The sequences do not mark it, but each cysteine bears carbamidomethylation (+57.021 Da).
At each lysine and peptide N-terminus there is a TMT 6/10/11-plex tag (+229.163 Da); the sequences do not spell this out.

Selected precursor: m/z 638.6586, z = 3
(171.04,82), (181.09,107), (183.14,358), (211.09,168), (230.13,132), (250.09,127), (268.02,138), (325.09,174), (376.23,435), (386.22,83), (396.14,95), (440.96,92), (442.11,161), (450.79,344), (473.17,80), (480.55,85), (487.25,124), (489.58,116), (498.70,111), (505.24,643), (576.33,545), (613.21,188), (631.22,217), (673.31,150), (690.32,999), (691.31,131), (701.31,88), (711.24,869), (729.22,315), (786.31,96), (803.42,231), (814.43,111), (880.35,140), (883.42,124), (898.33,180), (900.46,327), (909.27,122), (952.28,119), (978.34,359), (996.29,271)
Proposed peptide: SS(ph)TGSPTSPLNAEK 0.45; alternatively S(ph)STGSPTSPLNAEK 0.25; alternatively SST(ph)GSPTSPLNAEK 0.15; alternatively SSTGS(ph)PTSPLNAEK 0.10
Annotated peaks, assuming the first: 376.23 y1, 386.22 b2-H3PO4, 450.79 y6++, 487.25 b3-H3PO4 or y2-H2O, 498.70 b8-H2O++, 505.24 y2, 576.33 y3, 613.21 b10++, 631.22 b5-H3PO4, 673.31 y4-NH3, 690.32 y4, 691.31 y4 isotope, 711.24 b5-H2O, 729.22 b5, 786.31 y5-NH3, 803.42 y5, 883.42 y6-NH3, 900.46 y6

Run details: Sample: Homo sapiens. MS used: Orbitrap Fusion. Low-resolution MS/MS; allow 0.5 m/z on fragment masses.